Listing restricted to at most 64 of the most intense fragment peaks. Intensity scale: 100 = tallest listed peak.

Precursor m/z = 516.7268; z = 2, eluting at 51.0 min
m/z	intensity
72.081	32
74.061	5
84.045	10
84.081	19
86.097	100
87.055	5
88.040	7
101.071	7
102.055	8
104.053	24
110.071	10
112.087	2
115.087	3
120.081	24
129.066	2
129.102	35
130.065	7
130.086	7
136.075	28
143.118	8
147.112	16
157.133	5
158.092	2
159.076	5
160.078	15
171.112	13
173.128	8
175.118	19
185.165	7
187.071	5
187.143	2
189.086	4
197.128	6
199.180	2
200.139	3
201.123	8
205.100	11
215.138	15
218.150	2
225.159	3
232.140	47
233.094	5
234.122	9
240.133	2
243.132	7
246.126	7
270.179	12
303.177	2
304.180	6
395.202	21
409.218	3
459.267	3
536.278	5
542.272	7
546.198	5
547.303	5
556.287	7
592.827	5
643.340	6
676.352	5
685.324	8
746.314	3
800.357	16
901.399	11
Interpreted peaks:
175.118	y1 +R
409.218	y3 +FS
556.287	y4 +F
685.324	y5 +E
800.357	y6 +D
901.399	y7 +T
233.094	b2 +MT
158.092	y1-NH3
205.100	a2
74.061	T immonium
84.045	E-H2O immonium
88.040	D immonium
102.055	E immonium
104.053	M immonium
112.087	R-NH3 immonium
120.081	F immonium
Best hit: MTDEFFSR
Chance of being right: 99%
Modifications: none; Chemical formula: C45H65N11O15S; Calculated monoisotopic mass: 1031.4382 Da; Bond coverage: 6 of 7; Protein match: Uncharacterized protein (A0A7M7TCT7); Position in protein: 645-652; Protein's organism: Nasonia vitripennis; Order not shown by the fragments: F6-S7

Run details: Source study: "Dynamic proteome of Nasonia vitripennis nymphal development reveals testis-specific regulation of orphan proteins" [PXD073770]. Sample source (organism): Nasonia vitripennis. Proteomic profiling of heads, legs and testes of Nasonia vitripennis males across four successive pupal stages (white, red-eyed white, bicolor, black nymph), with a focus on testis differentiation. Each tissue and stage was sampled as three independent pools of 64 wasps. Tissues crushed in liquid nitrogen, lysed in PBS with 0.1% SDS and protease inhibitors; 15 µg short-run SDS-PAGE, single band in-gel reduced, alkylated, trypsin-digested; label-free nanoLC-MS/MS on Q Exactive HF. Digest: trypsin. Acquisition was done on Q Exactive HF.